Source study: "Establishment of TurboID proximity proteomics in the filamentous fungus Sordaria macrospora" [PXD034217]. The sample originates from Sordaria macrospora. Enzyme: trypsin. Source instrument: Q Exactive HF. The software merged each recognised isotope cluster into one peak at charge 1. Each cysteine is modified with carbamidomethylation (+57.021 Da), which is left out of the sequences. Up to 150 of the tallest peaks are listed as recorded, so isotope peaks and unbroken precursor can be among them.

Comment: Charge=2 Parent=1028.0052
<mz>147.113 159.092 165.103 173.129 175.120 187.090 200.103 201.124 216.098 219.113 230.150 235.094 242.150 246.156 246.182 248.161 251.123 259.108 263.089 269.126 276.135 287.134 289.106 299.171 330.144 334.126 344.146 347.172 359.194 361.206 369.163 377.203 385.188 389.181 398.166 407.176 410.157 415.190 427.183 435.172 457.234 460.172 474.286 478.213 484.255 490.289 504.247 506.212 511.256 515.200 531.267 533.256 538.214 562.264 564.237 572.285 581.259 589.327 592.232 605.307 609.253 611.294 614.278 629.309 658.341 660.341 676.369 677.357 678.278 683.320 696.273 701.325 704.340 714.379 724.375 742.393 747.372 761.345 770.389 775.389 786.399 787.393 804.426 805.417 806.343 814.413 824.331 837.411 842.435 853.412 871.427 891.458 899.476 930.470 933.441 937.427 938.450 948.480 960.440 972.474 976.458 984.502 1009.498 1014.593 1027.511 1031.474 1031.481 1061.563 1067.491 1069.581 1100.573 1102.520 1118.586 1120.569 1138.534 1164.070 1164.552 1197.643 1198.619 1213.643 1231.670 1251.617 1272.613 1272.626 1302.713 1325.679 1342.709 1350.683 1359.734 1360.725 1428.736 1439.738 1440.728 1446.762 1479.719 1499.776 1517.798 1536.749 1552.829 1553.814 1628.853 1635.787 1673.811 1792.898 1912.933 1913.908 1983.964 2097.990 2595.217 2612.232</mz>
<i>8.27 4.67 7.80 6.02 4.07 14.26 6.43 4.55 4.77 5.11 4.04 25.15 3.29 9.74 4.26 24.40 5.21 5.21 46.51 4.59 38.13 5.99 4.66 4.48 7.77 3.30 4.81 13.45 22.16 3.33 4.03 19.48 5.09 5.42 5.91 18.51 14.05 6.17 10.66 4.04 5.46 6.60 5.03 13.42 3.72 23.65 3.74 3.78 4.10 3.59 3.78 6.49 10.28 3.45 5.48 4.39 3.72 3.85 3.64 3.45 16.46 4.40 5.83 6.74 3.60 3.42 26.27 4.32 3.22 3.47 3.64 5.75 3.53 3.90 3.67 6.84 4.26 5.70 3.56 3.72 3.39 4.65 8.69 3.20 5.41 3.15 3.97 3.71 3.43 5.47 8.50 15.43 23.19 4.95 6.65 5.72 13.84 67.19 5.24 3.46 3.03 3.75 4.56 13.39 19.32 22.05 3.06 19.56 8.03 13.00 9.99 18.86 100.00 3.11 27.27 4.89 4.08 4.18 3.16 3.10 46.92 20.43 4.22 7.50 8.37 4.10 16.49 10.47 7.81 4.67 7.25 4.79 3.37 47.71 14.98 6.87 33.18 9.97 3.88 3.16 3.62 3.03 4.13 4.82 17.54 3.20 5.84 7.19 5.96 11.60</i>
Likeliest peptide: FASNGVEVLAEYADDIDVK, 90%
Mods: none; Monoisotopic mass: 2053.9844 Da; Error: +5.6 ppm; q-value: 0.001; Taxon: Sordaria macrospora; Precursor neutral mass: 2053.996 Da; Stretches of unproven order: F1-A2, S3-V6, D15-I16
Assignments: y1 = 147.113; b2 = 219.113; y2 = 246.182; y3 = 361.206; y5 = 589.327; y6 = 704.340; y7 = 775.389; y8 = 938.450; y9 = 1067.491; y10 = 1138.534; y11 = 1251.617; y12 = 1350.683; y13 = 1479.719